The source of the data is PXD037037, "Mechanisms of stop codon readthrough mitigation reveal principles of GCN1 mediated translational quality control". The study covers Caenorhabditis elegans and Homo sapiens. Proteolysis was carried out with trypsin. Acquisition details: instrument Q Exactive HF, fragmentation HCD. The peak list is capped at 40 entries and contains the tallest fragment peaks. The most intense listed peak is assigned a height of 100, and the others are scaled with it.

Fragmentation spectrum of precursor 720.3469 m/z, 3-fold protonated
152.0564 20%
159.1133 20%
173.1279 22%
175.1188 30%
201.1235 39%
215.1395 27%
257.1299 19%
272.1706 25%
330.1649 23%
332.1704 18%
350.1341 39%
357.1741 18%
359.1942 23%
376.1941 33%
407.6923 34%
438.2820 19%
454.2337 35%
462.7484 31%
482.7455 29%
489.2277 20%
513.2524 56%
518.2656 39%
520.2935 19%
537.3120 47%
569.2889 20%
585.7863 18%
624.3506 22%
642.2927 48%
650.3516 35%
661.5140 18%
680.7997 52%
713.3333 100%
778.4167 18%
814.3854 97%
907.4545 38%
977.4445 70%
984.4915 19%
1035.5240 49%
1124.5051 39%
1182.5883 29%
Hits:
1. APIRPDQEQFYTAEHSNR (secure)
Calculated mass: 2158.0192 Da; Share of listed intensity explained: 61%; Bond coverage: 12 of 17; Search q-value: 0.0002; Observed mass: 2158.019 Da; Order not shown by the fragments: A1-R4, P5-D6, S16-N17
Interpreted peaks: y1 175.1188; y4++ 257.1299; y6++ 357.1741; y3 376.1941; y7++ 407.6923; b4 438.2820; b8++ 454.2337; y8++ 489.2277; y4 513.2524; b9++ 518.2656; y5 642.2927; b6 650.3516; y6 713.3333; b7 778.4167; y7 814.3854; b8 907.4545; y8 977.4445; b9 1035.5240; y9 1124.5051; b10 1182.5883